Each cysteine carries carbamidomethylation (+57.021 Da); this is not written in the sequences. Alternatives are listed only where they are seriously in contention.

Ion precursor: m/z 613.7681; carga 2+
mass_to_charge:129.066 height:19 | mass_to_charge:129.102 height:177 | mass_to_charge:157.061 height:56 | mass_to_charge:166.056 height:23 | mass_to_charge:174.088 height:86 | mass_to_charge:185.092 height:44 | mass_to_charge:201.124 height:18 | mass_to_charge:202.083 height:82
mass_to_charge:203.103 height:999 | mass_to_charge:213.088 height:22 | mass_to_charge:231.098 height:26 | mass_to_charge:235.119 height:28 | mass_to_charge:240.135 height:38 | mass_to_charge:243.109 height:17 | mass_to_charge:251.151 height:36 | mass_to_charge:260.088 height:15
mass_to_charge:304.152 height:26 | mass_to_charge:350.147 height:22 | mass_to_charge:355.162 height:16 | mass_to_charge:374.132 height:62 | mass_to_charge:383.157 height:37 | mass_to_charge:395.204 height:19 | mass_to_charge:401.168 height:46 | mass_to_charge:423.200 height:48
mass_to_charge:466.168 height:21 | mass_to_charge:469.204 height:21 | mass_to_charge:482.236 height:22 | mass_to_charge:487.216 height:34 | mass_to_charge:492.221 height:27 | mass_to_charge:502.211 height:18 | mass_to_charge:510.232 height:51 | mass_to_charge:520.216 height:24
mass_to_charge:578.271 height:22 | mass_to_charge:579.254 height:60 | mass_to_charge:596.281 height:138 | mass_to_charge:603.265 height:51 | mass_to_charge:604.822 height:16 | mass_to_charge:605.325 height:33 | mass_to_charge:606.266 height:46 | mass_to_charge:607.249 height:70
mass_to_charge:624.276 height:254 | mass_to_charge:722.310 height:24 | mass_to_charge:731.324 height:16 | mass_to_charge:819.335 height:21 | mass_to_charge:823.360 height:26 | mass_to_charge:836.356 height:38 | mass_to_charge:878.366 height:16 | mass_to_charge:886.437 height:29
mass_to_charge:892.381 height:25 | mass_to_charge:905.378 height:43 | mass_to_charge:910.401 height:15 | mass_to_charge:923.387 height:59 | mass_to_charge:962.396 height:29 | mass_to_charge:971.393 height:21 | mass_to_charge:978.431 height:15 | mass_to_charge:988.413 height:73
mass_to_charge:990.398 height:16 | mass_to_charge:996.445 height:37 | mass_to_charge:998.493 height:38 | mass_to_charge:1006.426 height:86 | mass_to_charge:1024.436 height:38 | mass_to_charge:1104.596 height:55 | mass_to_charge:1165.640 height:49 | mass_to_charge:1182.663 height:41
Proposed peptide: NSGDLHPDSTPS, 0.99
Modified residues: none; Chemical formula: C49H75N15O22; Calculated monoisotopic mass: 1225.5211 Da; Mass error: +0.4 ppm; Matched intensity: 67%; Cleavages seen: 7 of 11; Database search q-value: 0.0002; Source protein: Phosphatidylinositol transfer protein N-terminal domain-containing protein (CELE_Y54F10AR.1, Q965T2); Taxon: Caenorhabditis elegans; Residues whose order the peaks leave open: N1-S2, G3-D4, P7-D8, P11-S12
Annotation:
mass_to_charge:129.066 height:19 ion:none | mass_to_charge:129.102 height:177 ion:none | mass_to_charge:157.061 height:56 ion:none | mass_to_charge:166.056 height:23 ion:none | mass_to_charge:174.088 height:86 ion:a2 | mass_to_charge:185.092 height:44 ion:y2-H2O | mass_to_charge:201.124 height:18 ion:none | mass_to_charge:202.083 height:82 ion:b2
mass_to_charge:203.103 height:999 ion:y2 | mass_to_charge:213.088 height:22 ion:internal-PD | mass_to_charge:231.098 height:26 ion:none | mass_to_charge:235.119 height:28 ion:internal-HP | mass_to_charge:240.135 height:38 ion:none | mass_to_charge:243.109 height:17 ion:none | mass_to_charge:251.151 height:36 ion:internal-LH | mass_to_charge:260.088 height:15 ion:internal-SGD
mass_to_charge:304.152 height:26 ion:y3 | mass_to_charge:350.147 height:22 ion:internal-HPD | mass_to_charge:355.162 height:16 ion:none | mass_to_charge:374.132 height:62 ion:b4 | mass_to_charge:383.157 height:37 ion:none | mass_to_charge:395.204 height:19 ion:none | mass_to_charge:401.168 height:46 ion:internal-PDST | mass_to_charge:423.200 height:48 ion:internal-GDLH
mass_to_charge:466.168 height:21 ion:none | mass_to_charge:469.204 height:21 ion:b5-H2O | mass_to_charge:482.236 height:22 ion:none | mass_to_charge:487.216 height:34 ion:b5 | mass_to_charge:492.221 height:27 ion:none | mass_to_charge:502.211 height:18 ion:none | mass_to_charge:510.232 height:51 ion:none | mass_to_charge:520.216 height:24 ion:none
mass_to_charge:578.271 height:22 ion:none | mass_to_charge:579.254 height:60 ion:none | mass_to_charge:596.281 height:138 ion:a6 | mass_to_charge:603.265 height:51 ion:y6 | mass_to_charge:604.822 height:16 ion:none | mass_to_charge:605.325 height:33 ion:none | mass_to_charge:606.266 height:46 ion:b6-H2O | mass_to_charge:607.249 height:70 ion:b6-NH3
mass_to_charge:624.276 height:254 ion:b6 | mass_to_charge:722.310 height:24 ion:y7-H2O | mass_to_charge:731.324 height:16 ion:none | mass_to_charge:819.335 height:21 ion:b8-NH3 | mass_to_charge:823.360 height:26 ion:none | mass_to_charge:836.356 height:38 ion:b8 | mass_to_charge:878.366 height:16 ion:none | mass_to_charge:886.437 height:29 ion:none
mass_to_charge:892.381 height:25 ion:none | mass_to_charge:905.378 height:43 ion:b9-H2O | mass_to_charge:910.401 height:15 ion:none | mass_to_charge:923.387 height:59 ion:b9 | mass_to_charge:962.396 height:29 ion:none | mass_to_charge:971.393 height:21 ion:none | mass_to_charge:978.431 height:15 ion:none | mass_to_charge:988.413 height:73 ion:none
mass_to_charge:990.398 height:16 ion:none | mass_to_charge:996.445 height:37 ion:a10 | mass_to_charge:998.493 height:38 ion:none | mass_to_charge:1006.426 height:86 ion:b10-H2O | mass_to_charge:1024.436 height:38 ion:b10 | mass_to_charge:1104.596 height:55 ion:none | mass_to_charge:1165.640 height:49 ion:none | mass_to_charge:1182.663 height:41 ion:none

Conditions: Sample source (organism): Caenorhabditis elegans. Recorded for this sample: strain: syp-4::ha(ie29); gfp::cosa-1(meIs8); genotype: HA-tagged SYP-4, GFP-tagged COSA-1; material: meiotic nuclei from germline; time: young adult (48 hours after L1); medium: peptone-enriched nematode growth medium with E. coli OP50; treatment: bait: anti-HA antibody (SYP-4::HA); extract: anti-HA immunoprecipitation, in-gel digestion. The digesting enzyme was chymotrypsin.